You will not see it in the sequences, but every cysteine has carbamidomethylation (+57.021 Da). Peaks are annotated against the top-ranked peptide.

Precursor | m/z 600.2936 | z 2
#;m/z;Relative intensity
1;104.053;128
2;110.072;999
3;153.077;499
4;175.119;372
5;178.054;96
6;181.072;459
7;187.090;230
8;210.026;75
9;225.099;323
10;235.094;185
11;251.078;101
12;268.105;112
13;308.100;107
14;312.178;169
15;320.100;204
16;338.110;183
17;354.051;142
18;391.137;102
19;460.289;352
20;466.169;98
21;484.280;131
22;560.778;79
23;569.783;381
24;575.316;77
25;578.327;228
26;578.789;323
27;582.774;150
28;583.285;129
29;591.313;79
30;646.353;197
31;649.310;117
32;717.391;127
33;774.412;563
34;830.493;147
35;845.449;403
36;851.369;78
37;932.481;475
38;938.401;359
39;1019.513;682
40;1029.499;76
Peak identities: 175.119 y(1) +R | 460.289 y(4) +TLA | 575.316 y(5) +D | 646.353 y(6) +A | 717.391 y(7) +A | 774.412 y(8) +G | 845.449 y(9) +A | 932.481 y(10) +S | 1019.513 y(11) +S | 181.072 b(1) +[+43.0058]-H | 268.105 b(2) +S | 153.077 a(1) | 110.072 Imm-H
Ranking:
#1 [+43.0058]-HSSAGAADTLAR - high, 90%
Molecular formula: C47H78N18O19; Error: +3.0 ppm; Share of listed intensity explained: 55%; Protein match: Aspartate carbamoyltransferase (pyrB, A0A0S4KWV7); Species: Candidatus Nitrospira; Measured neutral mass: 1198.573 Da; Residues whose order the peaks leave open: T9-A11

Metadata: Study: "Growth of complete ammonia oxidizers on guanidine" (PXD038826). Organism of origin: Candidatus Nitrospira inopinata. Digest: trypsin. Mass spectrometer: Q Exactive HF. Fragmentation method: HCD.